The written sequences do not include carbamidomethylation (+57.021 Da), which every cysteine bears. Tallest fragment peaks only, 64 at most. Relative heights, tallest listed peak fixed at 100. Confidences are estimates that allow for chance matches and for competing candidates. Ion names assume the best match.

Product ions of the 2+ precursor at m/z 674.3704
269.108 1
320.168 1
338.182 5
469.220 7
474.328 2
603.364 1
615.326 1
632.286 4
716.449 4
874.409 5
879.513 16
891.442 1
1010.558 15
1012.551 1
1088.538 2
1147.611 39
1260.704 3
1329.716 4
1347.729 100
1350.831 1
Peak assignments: 474.33 is y3; 603.36 is y4; 716.45 is y5; 879.51 is y6; 1010.56 is y7; 1147.61 is y8; 1260.70 is y9; 338.18 is b3; 469.22 is b4; 632.29 is b5; 874.41 is b7; 1088.54 is b8; 320.17 is b3-H2O; 1347.73 is prec
Best match: SLHMYLEK[hydroxyisobutyryl]LK
Estimated confidence: highly likely, 90%
Modifications: hydroxyisobutyrylation on K8
Elemental formula: C62H102N14O17S
Precursor error: -0.4 ppm
Protein: Enoyl-CoA delta isomerase 1, mitochondrial (Eci1, P42125)
Residues: 276-285
Taxon: Mus musculus
Neutral mass: 1346.726 Da
Residues whose order the peaks leave open: L9-K10

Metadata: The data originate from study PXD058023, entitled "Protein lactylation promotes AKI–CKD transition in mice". The sample analysed here came from Mus musculus. The sample: material: kidney. Protein cleavage by trypsin. The peptides were measured on timsTOF Pro. Where isotope peaks gave a fragment's charge, it was converted to its singly charged m/z.